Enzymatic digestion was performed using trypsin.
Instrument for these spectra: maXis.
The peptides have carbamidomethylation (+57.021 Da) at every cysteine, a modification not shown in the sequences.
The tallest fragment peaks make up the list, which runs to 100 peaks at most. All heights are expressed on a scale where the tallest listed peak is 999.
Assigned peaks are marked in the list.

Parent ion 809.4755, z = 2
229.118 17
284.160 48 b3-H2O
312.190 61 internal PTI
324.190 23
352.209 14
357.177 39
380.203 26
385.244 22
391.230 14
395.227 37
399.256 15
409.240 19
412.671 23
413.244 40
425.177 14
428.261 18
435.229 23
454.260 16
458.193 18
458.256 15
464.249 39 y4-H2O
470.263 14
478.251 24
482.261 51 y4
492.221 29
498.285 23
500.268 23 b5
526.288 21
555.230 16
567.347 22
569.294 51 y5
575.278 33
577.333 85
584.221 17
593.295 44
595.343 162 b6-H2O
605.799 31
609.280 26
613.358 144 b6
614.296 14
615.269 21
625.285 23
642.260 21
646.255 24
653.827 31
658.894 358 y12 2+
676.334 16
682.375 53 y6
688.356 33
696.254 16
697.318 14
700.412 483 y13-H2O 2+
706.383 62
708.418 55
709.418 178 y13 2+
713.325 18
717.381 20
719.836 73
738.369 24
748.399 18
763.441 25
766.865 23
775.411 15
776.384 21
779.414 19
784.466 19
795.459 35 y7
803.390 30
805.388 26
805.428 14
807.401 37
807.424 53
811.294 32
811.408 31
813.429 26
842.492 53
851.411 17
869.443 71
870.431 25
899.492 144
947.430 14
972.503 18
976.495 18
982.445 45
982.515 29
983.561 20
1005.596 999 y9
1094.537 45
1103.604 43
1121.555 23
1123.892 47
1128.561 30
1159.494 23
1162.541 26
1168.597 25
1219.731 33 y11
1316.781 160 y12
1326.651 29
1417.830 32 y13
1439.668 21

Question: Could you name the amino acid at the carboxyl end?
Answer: Lysine, written K.

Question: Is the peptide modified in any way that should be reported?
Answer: Negative.

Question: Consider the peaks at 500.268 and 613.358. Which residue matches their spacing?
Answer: Observed difference: 113.090. Matching residue: leucine or isoleucine (L/I). Residue mass: 113.084.

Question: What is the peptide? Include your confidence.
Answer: ISTPTIPILLSTYAK
Confidence in the match: confident, 99%
Next best: none

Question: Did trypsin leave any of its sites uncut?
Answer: Zero.